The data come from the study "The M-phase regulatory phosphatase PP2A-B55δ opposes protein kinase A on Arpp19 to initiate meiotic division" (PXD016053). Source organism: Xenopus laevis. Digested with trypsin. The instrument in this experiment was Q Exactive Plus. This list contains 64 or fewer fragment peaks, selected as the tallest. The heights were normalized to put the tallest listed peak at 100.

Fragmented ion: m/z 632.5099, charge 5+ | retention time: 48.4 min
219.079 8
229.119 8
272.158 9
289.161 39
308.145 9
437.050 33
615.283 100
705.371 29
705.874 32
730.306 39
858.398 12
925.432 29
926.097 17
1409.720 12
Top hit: AVTLDMDFHAQNDKYPLVELKDPNDNR
How sure: strong, 90%
Error: -0.2 ppm
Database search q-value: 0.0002
From protein: Alpha-2-macroglobulin-like protein 1 (LOC108696029, A0A8J1LBQ3)
Protein's organism: Xenopus laevis
Precursor neutral mass: 3157.513 Da
Residues the ladder does not order: A1-T3, D5-Y15, P16-L20, P23-D25, N26-R27
Matched peaks:
int LD 229.119
b3 272.158
y2 289.161
y5^2+ 308.145
y5 615.283
y12^2+ 705.371
y12^2+ 13C 705.874
y6 730.306
y7 858.398
y23^3+ 925.432
y12 1409.720